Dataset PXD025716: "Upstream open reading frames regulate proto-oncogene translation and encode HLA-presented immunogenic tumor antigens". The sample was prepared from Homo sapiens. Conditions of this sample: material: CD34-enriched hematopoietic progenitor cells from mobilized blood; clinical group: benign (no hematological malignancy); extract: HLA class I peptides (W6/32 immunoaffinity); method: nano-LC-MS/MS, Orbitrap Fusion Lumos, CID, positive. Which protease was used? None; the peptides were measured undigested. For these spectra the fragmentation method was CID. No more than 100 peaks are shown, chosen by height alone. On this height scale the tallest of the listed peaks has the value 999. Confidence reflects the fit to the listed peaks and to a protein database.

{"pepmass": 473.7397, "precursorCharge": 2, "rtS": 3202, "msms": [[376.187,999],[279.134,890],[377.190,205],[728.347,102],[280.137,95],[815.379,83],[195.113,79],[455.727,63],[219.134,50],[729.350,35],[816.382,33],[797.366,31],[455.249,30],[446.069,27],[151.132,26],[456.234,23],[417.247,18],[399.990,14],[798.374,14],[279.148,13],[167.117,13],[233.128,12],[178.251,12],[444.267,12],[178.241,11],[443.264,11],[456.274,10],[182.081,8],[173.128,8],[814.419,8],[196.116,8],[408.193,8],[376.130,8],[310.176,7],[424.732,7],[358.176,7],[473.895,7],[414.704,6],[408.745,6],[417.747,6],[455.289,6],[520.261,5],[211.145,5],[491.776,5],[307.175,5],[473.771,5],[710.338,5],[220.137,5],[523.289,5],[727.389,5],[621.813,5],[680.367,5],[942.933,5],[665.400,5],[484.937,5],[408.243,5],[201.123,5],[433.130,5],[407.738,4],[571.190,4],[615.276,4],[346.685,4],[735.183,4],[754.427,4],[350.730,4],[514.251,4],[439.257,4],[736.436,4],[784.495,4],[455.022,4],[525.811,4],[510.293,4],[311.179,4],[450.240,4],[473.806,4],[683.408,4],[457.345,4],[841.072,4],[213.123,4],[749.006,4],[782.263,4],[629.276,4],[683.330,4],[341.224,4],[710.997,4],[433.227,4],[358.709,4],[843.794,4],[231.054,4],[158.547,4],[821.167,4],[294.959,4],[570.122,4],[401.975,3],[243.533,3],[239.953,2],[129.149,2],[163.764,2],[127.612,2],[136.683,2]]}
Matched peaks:
ion	m/z
y2	219.134
y4	433.227
y5	520.261
b5	514.251
b6	629.276
b7	728.347
b8	815.379
y2-H2O	201.123
b7-H2O	710.338
b8-H2O	797.366
y2 isotope	220.137
b7 isotope	729.350
b8-H2O isotope	798.374
b8 isotope	816.382
ID: SPLESDVSL (good)
Molecular formula: C40H67N9O17 | Precursor mass error: -0.7 ppm | Intensity explained: 12% | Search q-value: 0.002 | Taxon: Homo sapiens | Observed mass: 945.465 Da